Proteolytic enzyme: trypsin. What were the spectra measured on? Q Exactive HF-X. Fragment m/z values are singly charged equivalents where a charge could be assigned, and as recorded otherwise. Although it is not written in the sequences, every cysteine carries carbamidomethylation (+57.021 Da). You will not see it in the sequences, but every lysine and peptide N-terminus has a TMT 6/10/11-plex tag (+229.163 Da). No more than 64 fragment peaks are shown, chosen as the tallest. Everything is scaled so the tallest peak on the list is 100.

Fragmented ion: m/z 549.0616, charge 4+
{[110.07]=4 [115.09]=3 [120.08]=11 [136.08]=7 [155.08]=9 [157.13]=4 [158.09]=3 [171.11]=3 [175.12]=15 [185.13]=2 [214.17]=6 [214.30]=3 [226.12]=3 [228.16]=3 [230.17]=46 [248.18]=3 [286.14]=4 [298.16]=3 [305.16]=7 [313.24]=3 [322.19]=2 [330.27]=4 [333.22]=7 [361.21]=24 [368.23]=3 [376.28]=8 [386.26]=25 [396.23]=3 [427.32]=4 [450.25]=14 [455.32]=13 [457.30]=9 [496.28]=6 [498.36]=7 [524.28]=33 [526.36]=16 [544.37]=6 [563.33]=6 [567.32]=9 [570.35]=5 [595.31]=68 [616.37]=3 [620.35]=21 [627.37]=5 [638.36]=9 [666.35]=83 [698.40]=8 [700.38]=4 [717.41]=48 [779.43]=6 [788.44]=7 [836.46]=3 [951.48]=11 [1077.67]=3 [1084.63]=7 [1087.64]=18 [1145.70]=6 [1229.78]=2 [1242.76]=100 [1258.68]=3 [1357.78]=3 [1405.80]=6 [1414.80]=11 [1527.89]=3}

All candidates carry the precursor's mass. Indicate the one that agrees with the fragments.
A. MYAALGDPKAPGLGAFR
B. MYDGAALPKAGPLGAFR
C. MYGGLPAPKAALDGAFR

Answer: A

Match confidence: firm, 99%
What each peak is:
- 120.08: immonium F
- 136.08: immonium Y
- 155.08: int. PG
- 157.13: int. AL-CO
- 158.09: y1-NH3
- 171.11: int. LG
- 175.12: y1
- 185.13: int. AL
- 226.12: int. APG
- 230.17: intact tag
- 286.14: int. LGD
- 305.16: y2-NH3
- 322.19: y2
- 333.22: a1
- 361.21: b1
- 396.23: int. PGLGA
- 427.32: int. PK-CO
- 450.25: y4
- 455.32: int. PK
- 496.28: a2
- 524.28: b2
- 526.36: int. PKA
- 563.33: y5
- 567.32: a3
- 570.35: int. DPK
- 595.31: b3
- 620.35: y6
- 627.37: int. GDPK
- 638.36: a4
- 666.35: b4
- 700.38: y7-NH3
- 717.41: y7
- 779.43: b5
- 788.44: y8
- 836.46: b6
- 951.48: b7
- 1145.70: y9
- 1242.76: y10
- 1357.78: y11
- 1405.80: b9
- 1414.80: y12
- 1527.89: y13